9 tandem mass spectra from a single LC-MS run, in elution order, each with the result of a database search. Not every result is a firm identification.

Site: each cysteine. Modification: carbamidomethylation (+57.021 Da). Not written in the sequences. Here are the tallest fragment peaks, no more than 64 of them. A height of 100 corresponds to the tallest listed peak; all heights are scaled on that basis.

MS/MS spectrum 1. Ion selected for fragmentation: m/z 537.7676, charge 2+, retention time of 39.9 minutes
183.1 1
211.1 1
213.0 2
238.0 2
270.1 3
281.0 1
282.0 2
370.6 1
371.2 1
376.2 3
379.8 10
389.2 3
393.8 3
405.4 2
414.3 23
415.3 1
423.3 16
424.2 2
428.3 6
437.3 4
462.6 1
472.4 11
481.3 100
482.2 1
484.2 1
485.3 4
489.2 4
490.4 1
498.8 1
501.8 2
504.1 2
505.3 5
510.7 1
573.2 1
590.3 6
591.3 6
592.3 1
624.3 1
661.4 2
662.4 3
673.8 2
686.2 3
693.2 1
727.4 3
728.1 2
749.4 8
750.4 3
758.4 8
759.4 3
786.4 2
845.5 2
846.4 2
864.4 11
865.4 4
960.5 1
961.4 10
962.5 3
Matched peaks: y3+ +IEK 389.2, y4+ +D 504.1, y6+ +AS 662.4, y7+ +S 749.4, y8+ +D 864.4, y9+ +P 961.4, y9++ 481.3, b5+ 484.2, b7+ +SD 686.2, y9-H2O++ 472.4, y7+ isotope 750.4, y8+ isotope 865.4, y9+ isotope 962.5
Peptide candidates: {"IPDSASDIEK": "very likely"}

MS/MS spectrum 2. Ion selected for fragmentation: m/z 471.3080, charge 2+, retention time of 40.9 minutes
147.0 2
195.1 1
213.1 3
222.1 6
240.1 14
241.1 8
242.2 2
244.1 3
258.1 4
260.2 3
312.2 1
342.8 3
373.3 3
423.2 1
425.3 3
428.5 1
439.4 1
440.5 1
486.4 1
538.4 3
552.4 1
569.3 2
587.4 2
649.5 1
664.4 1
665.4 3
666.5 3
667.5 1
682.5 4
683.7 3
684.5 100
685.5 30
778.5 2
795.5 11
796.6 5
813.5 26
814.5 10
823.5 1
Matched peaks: y2+ +LK 260.2, y3+ +I 373.3, y6+ +PTI 684.5, y6++ 342.8, y7+ +E 813.5, b2+ +KE 258.1, b5+ +PTI 569.3, b6+ +I 682.5, b7+ +L 795.5, b2-H2O+ 240.1, b6-H2O+ 664.4, b6-NH3+ 665.4, b7-NH3+ 778.5, y6+ isotope 685.5, y7+ isotope 814.5
Peptide candidates: {"KEPTIILK": "very likely"}

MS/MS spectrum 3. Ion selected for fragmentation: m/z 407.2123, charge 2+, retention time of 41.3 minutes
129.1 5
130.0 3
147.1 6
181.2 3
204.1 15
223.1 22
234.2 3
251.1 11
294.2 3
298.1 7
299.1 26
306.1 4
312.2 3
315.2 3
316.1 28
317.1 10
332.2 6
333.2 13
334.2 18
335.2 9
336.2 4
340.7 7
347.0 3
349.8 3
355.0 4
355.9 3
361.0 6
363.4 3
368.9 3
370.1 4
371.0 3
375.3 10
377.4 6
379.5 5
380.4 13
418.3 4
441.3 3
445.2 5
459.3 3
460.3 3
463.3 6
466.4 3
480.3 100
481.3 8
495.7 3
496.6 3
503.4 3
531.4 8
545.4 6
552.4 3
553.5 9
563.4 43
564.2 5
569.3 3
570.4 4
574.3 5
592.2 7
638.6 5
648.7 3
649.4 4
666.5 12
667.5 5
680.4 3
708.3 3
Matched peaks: -
Peptide candidates: unassigned

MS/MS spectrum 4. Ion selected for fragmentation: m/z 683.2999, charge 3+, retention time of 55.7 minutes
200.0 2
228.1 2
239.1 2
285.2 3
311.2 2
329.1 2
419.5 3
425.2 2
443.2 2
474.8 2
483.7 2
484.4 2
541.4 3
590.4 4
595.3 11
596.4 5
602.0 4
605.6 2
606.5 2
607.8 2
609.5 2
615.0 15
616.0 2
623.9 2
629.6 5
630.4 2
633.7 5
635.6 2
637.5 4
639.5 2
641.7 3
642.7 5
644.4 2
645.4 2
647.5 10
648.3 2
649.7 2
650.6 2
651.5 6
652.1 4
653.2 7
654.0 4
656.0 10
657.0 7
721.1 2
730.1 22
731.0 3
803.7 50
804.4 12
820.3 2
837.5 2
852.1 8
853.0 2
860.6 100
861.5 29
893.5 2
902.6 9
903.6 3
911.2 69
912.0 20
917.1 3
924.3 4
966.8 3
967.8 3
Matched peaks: -
Peptide candidates: not identified

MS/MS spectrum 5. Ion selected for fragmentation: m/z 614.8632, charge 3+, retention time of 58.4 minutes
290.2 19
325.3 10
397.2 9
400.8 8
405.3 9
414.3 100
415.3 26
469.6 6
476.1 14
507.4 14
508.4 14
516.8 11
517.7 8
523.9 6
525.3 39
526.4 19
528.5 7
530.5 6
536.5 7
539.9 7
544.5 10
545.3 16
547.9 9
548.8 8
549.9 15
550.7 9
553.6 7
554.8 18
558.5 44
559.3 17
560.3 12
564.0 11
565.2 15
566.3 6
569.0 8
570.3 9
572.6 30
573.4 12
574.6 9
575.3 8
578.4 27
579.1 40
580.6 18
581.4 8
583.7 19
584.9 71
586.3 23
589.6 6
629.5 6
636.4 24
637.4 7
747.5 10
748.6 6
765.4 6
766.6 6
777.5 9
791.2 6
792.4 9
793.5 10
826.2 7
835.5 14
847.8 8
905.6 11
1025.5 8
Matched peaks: -
Peptide candidates: unassigned

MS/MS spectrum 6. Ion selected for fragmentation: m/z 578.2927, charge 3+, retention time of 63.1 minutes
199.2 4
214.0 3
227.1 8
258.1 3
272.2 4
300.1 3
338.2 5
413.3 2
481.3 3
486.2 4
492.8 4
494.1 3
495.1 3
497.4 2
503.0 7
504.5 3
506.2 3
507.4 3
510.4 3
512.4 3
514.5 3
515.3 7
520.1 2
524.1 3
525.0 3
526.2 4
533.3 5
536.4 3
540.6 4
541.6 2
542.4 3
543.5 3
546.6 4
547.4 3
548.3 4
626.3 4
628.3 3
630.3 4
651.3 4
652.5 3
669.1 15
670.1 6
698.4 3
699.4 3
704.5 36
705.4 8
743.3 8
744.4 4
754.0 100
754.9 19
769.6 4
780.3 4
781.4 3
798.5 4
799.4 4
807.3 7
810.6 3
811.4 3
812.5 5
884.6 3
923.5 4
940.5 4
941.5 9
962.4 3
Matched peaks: y7+ 807.3, y11++ 669.1, y12++ +A 704.5, y13++ +V 754.0, b2+ +LL 227.1, b6+ 626.3
Peptide candidates: {"LLVANDYHPDSIYGR": "very likely"}

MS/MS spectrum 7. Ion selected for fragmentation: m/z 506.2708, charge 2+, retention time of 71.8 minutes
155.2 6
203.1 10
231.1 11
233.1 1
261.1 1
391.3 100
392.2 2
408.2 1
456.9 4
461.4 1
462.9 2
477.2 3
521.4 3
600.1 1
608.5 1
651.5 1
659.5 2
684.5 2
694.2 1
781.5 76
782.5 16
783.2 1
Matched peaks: y2+ +NK 261.1, y3+ +F 408.2, y4+ +L 521.4, y6+ +PY 781.5, y6++ 391.3, y7++ +M 456.9, b2+ +VM 231.1, a2+ 203.1, y6+ isotope 782.5
Peptide candidates: {"VMPYLFNK": "near certain"}

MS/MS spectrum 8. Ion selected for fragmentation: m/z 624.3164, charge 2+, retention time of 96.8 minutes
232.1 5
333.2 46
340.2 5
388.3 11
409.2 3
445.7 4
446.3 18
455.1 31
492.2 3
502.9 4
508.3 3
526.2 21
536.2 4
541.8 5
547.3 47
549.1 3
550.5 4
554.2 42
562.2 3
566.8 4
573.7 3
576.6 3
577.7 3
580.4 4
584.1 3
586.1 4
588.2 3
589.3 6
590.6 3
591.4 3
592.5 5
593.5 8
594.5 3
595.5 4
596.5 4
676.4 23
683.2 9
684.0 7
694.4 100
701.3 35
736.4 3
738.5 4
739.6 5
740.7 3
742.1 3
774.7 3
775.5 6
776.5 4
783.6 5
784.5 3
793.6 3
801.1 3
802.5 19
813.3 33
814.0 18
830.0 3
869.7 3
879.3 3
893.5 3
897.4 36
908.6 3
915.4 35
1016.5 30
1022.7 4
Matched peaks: -
Peptide candidates: no confident match

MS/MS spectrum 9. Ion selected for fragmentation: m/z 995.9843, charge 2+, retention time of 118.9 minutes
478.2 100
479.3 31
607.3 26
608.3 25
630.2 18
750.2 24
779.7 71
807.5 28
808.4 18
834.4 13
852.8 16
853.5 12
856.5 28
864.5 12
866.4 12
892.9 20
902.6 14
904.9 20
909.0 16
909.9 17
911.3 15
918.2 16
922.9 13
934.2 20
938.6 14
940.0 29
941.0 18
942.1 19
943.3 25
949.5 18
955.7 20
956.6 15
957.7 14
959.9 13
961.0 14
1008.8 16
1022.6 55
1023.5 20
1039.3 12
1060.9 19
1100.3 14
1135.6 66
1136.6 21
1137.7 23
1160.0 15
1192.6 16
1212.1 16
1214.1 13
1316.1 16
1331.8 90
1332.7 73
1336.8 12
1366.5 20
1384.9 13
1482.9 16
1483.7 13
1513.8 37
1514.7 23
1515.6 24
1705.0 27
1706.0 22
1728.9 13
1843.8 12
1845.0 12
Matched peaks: -
Peptide candidates: no peptide assigned

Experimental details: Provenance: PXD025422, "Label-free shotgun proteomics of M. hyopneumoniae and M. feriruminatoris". Organisms in this study: Mesomycoplasma hyopneumoniae 232 and Mycoplasma feriruminatoris. The sample: strain: 232; material: cells; medium: Hayflick medium without glucose with 0.5% sodium pyruvate; time: 48 h growth. Protease used: trypsin. Instrument = LTQ Orbitrap Velos; fragmentation = CID. Fragment masses are of low resolution, good to about 0.5 m/z.